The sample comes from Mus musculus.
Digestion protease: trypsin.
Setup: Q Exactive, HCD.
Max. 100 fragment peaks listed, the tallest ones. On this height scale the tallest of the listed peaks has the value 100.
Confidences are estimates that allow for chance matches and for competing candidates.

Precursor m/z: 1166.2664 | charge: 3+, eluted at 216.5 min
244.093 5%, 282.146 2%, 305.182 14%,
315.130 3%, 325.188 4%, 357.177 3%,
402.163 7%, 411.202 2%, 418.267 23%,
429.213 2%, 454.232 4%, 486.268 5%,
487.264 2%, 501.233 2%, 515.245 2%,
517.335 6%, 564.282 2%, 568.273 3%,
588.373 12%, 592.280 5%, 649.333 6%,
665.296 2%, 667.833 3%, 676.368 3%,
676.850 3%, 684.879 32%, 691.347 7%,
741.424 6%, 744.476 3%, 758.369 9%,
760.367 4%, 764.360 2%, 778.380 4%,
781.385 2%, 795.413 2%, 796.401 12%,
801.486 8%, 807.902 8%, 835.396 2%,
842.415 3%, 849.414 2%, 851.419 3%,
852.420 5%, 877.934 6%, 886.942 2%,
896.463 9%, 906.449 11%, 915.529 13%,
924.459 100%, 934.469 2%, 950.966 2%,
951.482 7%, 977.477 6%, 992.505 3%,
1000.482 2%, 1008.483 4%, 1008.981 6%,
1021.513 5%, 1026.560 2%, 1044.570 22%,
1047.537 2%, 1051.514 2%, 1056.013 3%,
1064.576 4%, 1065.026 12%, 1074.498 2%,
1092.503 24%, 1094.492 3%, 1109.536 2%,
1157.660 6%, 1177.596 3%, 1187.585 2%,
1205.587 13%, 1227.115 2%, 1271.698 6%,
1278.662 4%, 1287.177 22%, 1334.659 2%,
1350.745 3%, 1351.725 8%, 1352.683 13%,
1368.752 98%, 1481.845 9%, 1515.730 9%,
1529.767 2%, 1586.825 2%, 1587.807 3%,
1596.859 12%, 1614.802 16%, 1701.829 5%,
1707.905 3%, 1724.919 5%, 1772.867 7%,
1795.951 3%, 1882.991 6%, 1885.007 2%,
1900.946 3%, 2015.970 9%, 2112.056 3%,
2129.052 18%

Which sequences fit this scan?
ERSIYFQPPSFYVSAQDLPNIENGGVAVLTGK
Chance of being right: 0.99

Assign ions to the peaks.
244.093 internal QD
282.146 internal PPS
305.182 y3
315.130 internal AQD
325.188 internal LPN
357.177 internal QDL
402.163 internal SAQD
418.267 y4
429.213 internal PPSF
454.232 internal QDLP
486.268 b4
517.335 y5
568.273 internal PNIEN
588.373 y6
592.280 internal PPSFY
649.333 b5
667.833 b11-H2O++
676.368 y14-NH3++
684.879 y14++
691.347 internal PPSFYV
741.424 y15++
758.369 b12++
796.401 b6
801.486 y9
807.902 b13++
842.415 b14-H2O++
851.419 b14++
877.934 b15-H2O++
886.942 b15++
896.463 a7
906.449 b7-H2O
915.529 y10
924.459 b7
950.966 b16++
1008.483 b17++
1008.981 b17++ M+1
1021.513 b8
1026.560 y11-H2O
1044.570 y11
1056.013 b18-H2O++
1065.026 b18++
1157.660 y12
1177.596 a10
1187.585 b10-H2O
1205.587 b10
1227.115 b21++
1271.698 y13
1278.662 y25-NH3++
1287.177 y25++
1334.659 b11-H2O
1350.745 y14-H2O
1351.725 y14-NH3
1368.752 y14
1481.845 y15
1515.730 b12
1587.807 b29-H2O++
1596.859 y16
1614.802 b13
1701.829 b14
1707.905 y17-NH3
1724.919 y17
1772.867 b15
1795.951 y18
1882.991 y19
2015.970 b17
2129.052 b18

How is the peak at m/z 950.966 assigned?
That peak, m/z 950.966, is b16++: the first 16 residues (ERSIYFQPPSFYVSAQ), charge 2+.

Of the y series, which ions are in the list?
y3, y4, y5, y6, y9, y10, y11, y12, y13, y14, y15, y16, y17, y18, y19 and y25.

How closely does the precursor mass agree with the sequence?
The mass error is +2.8 ppm, as the calculated m/z is 1166.2631.